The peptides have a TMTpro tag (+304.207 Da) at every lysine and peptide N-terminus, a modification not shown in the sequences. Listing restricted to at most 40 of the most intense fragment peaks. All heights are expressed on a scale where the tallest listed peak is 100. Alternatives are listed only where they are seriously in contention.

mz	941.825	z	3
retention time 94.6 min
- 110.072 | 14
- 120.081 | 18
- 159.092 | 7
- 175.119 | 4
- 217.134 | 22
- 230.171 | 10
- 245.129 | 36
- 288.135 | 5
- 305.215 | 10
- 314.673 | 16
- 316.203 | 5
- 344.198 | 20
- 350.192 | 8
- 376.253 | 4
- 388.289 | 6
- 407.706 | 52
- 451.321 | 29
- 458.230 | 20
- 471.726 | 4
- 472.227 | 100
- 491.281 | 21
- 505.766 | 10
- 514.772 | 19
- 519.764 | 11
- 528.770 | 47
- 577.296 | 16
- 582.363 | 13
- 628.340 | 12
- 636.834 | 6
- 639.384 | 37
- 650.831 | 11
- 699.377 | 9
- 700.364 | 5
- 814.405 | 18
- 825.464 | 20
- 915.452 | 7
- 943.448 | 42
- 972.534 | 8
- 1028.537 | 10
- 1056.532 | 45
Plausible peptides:
1. ADHADEIPFVFASFFWGMK	0.99
PTMs: only the fixed ones; Elemental formula: C123[13C]14H193N25[15N]4O33S; Theoretical neutral mass: 2822.4387 Da; Explained intensity: 88%; Bonds covered: 15 of 18; Taxon: Mus musculus; Neutral mass: 2822.453 Da
Fragment ions: immonium H at 110.07, immonium F at 120.08, immonium W at 159.09, int PF-CO at 217.13, int PF at 245.13, whole tag at 305.22, b_3^2 at 314.67, int PFV at 344.20, b_4^2 at 350.19, b_1 at 376.25, b_5^2 at 407.71, y_1 at 451.32, b_6^2 at 472.23, b_2 at 491.28, b_7-H2O^2 at 519.76, b_7^2 at 528.77, b_8^2 at 577.30, y_2 at 582.36, b_3 at 628.34, y_3 at 639.38, b_9^2 at 650.83, b_4 at 699.38, b_10^2 at 700.36, b_5 at 814.41, y_4 at 825.46, a_6 at 915.45, b_6 at 943.45, y_5 at 972.53, a_7 at 1028.54, b_7 at 1056.53

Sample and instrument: The sample material stems from Mus musculus. Peptides were produced with trypsin as the protease. Data were collected with HCD fragmentation on Orbitrap Exploris 480.